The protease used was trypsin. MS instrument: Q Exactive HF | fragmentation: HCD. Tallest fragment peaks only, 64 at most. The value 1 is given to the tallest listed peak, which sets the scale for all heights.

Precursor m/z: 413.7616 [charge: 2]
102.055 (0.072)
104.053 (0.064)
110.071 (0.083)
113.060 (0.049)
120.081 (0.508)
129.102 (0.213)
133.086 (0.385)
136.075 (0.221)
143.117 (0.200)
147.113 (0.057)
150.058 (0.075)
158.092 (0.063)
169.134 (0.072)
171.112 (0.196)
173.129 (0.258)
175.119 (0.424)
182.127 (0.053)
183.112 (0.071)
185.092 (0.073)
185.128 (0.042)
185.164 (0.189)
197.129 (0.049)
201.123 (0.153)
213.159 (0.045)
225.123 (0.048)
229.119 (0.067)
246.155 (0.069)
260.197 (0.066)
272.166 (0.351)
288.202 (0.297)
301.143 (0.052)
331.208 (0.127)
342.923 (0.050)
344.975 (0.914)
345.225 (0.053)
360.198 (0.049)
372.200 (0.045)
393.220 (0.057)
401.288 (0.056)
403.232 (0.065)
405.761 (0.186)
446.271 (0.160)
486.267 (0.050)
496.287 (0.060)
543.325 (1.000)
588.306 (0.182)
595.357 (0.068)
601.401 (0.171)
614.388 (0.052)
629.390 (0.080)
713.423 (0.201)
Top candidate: LGLPTGLR
Assignment confidence: 0.99
Other possibilities: -
Mods: none | Formula: C37H67N11O10 | Precursor mass error: +1.7 ppm | Intensity explained: 36% | Bonds covered: 7 of 7 | Neutral mass: 825.509 Da | Stretches of unproven order: none
Peak identities:
  543.325 y5
  175.119 y1
  272.166 y5++
  288.202 y2
  713.423 y7
  143.117 a2
  171.112 b2
  446.271 y4
  158.092 y1-NH3
  345.225 y3